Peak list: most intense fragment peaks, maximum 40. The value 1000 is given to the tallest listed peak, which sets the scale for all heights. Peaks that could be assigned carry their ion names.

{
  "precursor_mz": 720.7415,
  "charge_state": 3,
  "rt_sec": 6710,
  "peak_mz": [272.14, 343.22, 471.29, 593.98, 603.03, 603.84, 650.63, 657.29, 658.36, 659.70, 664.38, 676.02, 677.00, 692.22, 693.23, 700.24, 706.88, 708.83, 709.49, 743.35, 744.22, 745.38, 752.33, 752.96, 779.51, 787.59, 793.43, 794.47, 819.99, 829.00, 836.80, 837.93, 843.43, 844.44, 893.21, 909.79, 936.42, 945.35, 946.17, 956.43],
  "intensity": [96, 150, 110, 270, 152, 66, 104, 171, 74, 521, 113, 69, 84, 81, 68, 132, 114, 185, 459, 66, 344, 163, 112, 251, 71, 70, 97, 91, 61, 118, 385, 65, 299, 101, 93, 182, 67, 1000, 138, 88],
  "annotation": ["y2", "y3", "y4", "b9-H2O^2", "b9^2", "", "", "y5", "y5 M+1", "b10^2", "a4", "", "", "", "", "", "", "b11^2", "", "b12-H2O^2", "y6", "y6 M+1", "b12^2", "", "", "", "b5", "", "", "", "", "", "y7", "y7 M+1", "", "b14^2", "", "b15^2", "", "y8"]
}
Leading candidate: (tmt)-FLTTTPNSLLVSWQAPR - firm
Modified residues: a TMT 6/10/11-plex tag on the N-terminus
Chemical formula: C97[13C]4H159N24[15N]O27
Calculated monoisotopic mass: 2159.1942 Da
Precursor error: +3.9 ppm
Explained intensity: 62%
Source protein: Fibronectin (Fn1, P11276)
Position in protein: 2001-2017
Organism: Mus musculus
Order not shown by the fragments: F1-T5, P6-L9, P16-R17

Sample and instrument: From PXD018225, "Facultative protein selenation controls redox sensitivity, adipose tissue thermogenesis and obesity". Sample origin: Mus musculus. The proteins underwent trypsin digestion. Instrument: LTQ Orbitrap Velos, CID. Low-resolution MS/MS; allow 0.5 m/z on fragment masses.